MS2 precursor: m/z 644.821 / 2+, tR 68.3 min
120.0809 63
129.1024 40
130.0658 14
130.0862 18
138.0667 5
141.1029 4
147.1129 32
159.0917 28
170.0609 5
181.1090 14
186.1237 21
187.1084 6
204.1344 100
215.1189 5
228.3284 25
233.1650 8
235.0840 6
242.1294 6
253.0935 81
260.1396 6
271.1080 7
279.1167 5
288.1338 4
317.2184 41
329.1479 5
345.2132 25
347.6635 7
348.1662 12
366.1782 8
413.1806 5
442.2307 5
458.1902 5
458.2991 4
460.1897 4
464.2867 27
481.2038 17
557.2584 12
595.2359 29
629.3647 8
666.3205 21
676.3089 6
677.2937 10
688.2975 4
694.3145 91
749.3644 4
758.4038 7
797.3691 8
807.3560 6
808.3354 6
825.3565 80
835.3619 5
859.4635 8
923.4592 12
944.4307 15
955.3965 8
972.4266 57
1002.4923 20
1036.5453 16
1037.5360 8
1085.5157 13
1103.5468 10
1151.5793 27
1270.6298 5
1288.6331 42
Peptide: HDLDNVMFIGK - 0.99
Mods: none | Molecular formula: C57H89N15O17S | Calculated mass: 1287.6282 Da | Bond coverage: 9 of 10 | Protein match: Factor H binding protein-like C-terminal domain-containing protein (NCTC10529_01327, A0AAX2J5H2) | Species: Kingella kingae | Residues whose order the peaks leave open: N5-V6
Explained peaks: 120.0809 (imm(F)) | 129.1024 (y1-18) | 130.0862 (y1-17) | 147.1129 (y1) | 186.1237 (y2-18) | 187.1084 (y2-17) | 204.1344 (y2) | 235.0840 (b2-18) | 253.0935 (b2) | 279.1167 (internal MF) | 317.2184 (y3) | 329.1479 (internal DNV) | 347.6635 (b6^2) | 348.1662 (b3-18) | 366.1782 (b3) | 413.1806 (b7^2) | 442.2307 (internal LDNV) | 458.1902 (internal DLDN) | 460.1897 (internal DNVM) | 464.2867 (y4) | 481.2038 (b4) | 666.3205 (a6) | 676.3089 (b6-18) | 677.2937 (b6-17) | 694.3145 (b6) | 807.3560 (b7-18) | 808.3354 (b7-17) | 825.3565 (b7) | 923.4592 (y8) | 944.4307 (a8) | 955.3965 (b8-17) | 972.4266 (b8) | 1036.5453 (y9) | 1085.5157 (b9) | 1151.5793 (y10) | 1288.6331 (parent)

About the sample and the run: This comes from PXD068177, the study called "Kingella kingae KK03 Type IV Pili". This one is from Kingella kingae PYKK081. Recorded for this sample: strain: KK03; genotype: wild type; material: purified type IV pili; medium: chocolate agar. The proteins were cleaved with trypsin. Measured on Orbitrap Exploris 480.